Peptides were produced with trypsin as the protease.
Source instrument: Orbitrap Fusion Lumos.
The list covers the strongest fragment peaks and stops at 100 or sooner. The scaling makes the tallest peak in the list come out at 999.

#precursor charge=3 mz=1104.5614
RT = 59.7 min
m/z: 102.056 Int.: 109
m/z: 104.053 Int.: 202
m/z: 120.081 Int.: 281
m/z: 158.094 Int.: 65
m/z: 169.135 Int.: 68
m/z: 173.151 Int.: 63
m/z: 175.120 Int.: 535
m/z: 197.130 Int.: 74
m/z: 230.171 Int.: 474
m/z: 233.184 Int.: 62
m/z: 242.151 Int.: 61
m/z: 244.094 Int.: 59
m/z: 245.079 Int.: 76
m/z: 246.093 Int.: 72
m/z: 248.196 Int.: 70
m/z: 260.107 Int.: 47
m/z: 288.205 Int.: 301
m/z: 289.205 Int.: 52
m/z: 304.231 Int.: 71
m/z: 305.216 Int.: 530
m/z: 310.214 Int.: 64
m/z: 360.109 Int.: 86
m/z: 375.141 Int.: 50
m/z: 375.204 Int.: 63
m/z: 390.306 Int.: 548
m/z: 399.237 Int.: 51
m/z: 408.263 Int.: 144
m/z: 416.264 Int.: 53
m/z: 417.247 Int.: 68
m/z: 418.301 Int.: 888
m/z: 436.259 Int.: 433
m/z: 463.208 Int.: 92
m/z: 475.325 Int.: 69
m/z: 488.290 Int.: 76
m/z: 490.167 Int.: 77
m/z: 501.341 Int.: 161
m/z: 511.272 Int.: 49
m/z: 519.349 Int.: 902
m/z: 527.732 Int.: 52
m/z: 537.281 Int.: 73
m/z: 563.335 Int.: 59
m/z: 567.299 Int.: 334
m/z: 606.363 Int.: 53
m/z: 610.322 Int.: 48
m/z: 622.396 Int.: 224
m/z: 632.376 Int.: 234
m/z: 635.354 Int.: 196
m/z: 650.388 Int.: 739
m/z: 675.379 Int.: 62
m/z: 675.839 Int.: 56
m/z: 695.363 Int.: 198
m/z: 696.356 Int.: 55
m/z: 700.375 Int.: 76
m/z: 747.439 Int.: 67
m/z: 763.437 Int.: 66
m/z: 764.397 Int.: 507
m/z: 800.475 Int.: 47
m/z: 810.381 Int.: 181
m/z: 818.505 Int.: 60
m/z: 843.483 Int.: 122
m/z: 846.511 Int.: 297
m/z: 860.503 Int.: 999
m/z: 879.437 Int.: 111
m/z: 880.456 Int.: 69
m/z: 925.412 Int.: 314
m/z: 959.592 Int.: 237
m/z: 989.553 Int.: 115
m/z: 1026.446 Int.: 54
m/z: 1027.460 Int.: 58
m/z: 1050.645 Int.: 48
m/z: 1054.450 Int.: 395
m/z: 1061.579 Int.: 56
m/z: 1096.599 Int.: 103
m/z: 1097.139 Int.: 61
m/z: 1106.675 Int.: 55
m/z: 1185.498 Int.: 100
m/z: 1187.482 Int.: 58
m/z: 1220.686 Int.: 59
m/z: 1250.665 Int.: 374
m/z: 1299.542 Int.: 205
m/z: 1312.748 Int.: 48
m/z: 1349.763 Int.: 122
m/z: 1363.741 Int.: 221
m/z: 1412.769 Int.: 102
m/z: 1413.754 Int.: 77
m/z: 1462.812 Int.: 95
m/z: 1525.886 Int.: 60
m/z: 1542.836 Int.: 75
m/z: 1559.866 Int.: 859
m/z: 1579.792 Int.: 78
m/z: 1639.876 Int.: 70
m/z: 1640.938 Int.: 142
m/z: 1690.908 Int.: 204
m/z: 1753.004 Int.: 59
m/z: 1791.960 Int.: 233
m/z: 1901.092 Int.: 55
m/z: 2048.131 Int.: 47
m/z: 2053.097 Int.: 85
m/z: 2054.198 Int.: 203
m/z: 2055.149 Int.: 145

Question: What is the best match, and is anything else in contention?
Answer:
1) [+304.2071]-MMQDDEMNIFINLTK[+304.2071]DEFAELR, firm

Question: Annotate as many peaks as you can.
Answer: E immonium at 102.056, M immonium at 104.053, F immonium at 120.081, y1-NH3 at 158.094, y1 at 175.120, y2 at 288.205, tag ion at 305.216, internal DDE at 360.109, internal NIF at 375.204, y3-H2O at 399.237, a1 at 408.263, y3 at 417.247, b1 at 436.259, y4 at 488.290, internal MQDD at 490.167, b2 at 567.299, y5 at 635.354, b3 at 695.363, y10(2+) at 763.437, y6 at 764.397, b4 at 810.381, y7 at 879.437, b5 at 925.412, b6 at 1054.450, b7 at 1185.498, b8 at 1299.542, y9 at 1412.769, y10 at 1525.886, y12 at 1753.004

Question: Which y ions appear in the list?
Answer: y1, y2, y3, y4, y5, y6, y7, y9, y10 and y12.

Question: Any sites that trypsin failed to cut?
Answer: 1; cleavage was missed after K15.

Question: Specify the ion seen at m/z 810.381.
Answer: The ion observed at m/z 810.381 is b4. It represents the first 4 residues (MMQD), charge 1+.